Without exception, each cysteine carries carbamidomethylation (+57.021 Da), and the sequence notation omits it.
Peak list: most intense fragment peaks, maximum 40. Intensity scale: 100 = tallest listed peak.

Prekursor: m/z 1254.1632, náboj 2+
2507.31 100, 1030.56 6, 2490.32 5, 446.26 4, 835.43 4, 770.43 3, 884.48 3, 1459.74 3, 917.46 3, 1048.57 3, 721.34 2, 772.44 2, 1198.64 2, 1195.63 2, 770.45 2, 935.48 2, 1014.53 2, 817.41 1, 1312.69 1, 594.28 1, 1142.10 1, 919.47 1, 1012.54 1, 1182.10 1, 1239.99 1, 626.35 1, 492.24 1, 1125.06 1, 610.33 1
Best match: YTNLTQLTIFGGVSQNPQVDALK - highly likely
Mods: none
Error: +2.0 ppm
Explained intensity: 84%
Bond coverage: 10 of 22
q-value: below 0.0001
Interpreted peaks:
446.26	y4
770.45	y7
884.48	y8
1012.54	y9
1198.64	y11
1312.69	y13
1459.74	y14
492.24	b4
721.34	b6
935.48	b8
1048.57	b9
1195.63	b10
817.41	b7-NH3
917.46	b8-H2O
1030.56	b9-H2O
2507.31	precursor

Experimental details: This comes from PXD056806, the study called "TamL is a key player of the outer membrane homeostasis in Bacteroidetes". In terms of species, the sample is from Flavobacterium johnsoniae. Outer membrane or OMV proteins digested by FASP with trypsin; nanoLC (C18 Aurora 25 cm, 60 min gradient) on timsTOF Pro with DDA-PASEF. Protease for the digest: trypsin. The mass spectrometer used for acquisition was timsTOF Pro.